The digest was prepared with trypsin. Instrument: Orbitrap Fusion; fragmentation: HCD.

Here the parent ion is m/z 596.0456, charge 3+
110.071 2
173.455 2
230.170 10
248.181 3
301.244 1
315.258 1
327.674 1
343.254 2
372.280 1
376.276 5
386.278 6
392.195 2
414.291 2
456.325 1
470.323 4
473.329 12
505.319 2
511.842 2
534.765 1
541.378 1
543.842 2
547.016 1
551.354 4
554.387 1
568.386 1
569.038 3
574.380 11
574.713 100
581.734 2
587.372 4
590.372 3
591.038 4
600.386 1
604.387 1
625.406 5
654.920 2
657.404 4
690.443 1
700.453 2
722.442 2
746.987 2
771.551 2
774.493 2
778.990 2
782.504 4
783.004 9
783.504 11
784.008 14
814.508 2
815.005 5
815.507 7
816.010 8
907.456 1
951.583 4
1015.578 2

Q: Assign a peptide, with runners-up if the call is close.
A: [TMT6plex]-LAK[TMT6plex]PAM[Oxidation]LNPK[TMT6plex], probability 99%

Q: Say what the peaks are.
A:
230.170 → cleaved tag
315.258 → a1
343.254 → b1
376.276 → y1
386.278 → b3²⁺
414.291 → b2
470.323 → b5²⁺
473.329 → y2
543.842 → b6²⁺
574.713 → p-CH4SO³⁺
587.372 → y3
590.372 → p-NH3³⁺
600.386 → b7²⁺
657.404 → b8²⁺
690.443 → y9-CH4SO²⁺
700.453 → y4
722.442 → y9²⁺
771.551 → b3
951.583 → y7-CH4SO
1015.578 → y7

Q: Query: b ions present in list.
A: b1, b2, b3, b5, b6, b7 and b8.